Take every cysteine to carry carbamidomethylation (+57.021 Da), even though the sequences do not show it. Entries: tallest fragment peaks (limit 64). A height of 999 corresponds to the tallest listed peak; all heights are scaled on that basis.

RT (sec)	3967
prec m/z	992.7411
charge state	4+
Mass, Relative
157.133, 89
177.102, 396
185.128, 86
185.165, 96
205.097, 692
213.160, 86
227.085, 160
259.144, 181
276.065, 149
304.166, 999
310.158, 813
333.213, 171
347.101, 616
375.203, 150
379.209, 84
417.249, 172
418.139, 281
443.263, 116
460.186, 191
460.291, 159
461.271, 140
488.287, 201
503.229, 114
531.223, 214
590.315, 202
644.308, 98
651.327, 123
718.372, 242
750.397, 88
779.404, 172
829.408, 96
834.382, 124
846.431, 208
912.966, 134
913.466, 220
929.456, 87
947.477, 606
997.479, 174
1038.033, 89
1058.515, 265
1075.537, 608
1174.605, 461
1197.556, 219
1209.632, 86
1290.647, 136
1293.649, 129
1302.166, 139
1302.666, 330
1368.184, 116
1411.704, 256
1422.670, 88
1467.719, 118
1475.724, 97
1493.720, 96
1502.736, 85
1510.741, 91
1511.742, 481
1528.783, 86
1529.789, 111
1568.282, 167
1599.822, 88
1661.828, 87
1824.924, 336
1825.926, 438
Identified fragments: 333.21 = y3 +SVK; 461.27 = y4 +Q; 590.32 = y5 +E; 718.37 = y6 +Q; 846.43 = y7 +Q; 1075.54 = y9 +QT; 1174.61 = y10 +V; 1528.78 = y11 +K(+226.08); 1599.82 = y12 +A; 1824.92 = y14 +PQ; 912.97 = y14++; 1038.03 = y16++ +HL; 1302.17 = y21++; 1475.72 = y24++ +ESM; 205.10 = b2 +GF; 304.17 = b3 +V; 417.25 = b4 +L; 488.29 = b5 +A; 834.38 = b8 +CDA; 443.26 = y4-H2O; 829.41 = y7-NH3; 1058.52 = y9-NH3; 1511.74 = y11-NH3; 1293.65 = y21-NH3++; 929.46 = b9-H2O; 177.10 = a2; 460.29 = a5; 157.13 = LA-CO internal; 185.13 = LA internal; 185.17 = VL-CO internal; 213.16 = VL internal; 276.07 = CD internal; 347.10 = ACD internal; 379.21 = LQH internal; 418.14 = ACDA internal; 460.19 = LACD internal; 651.33 = PQAK(+226.08) internal; 750.40 = PQAK(+226.08)V internal; 913.47 = y14++ 13C; 1302.67 = y21++ 13C; 1529.79 = y11 13C; 1825.93 = y14 13C
Possible identities:
- GFVLACDAIAESMGETLQHLPQAK(+226.08)VQTQQEQSVK | 0.90
PTMs: biotinylation on K24; Elemental formula: C170H275N47O56S3; Theoretical neutral mass: 3966.9278 Da; Intensity explained: 70%; Bonds covered: 18 of 33; Source protein: Peroxisomal biogenesis factor 3 (Pex3, Q9VUL8); Species: Drosophila melanogaster; Measured neutral mass: 3966.935 Da; Residues the ladder does not order: G1-F2, C6-A8, I9-A10, E11-M13, G14-Q18, H19-L20, P21-Q22, Q26-T27, S32-K34

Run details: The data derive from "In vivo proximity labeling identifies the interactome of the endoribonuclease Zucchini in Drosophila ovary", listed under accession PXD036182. Sampled organism(s): Drosophila melanogaster. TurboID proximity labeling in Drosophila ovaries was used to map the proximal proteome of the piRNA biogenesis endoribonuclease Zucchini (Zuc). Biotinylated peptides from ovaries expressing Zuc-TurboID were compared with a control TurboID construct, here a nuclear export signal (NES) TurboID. Recorded for this sample: material: ovary; genotype: transgenic Zucchini-TurboID; treatment: bait: Zucchini-TurboID; extract: streptavidin-enriched biotinylated peptides. The digestion used trypsin. MS/MS on Orbitrap Eclipse, fragmentation by HCD.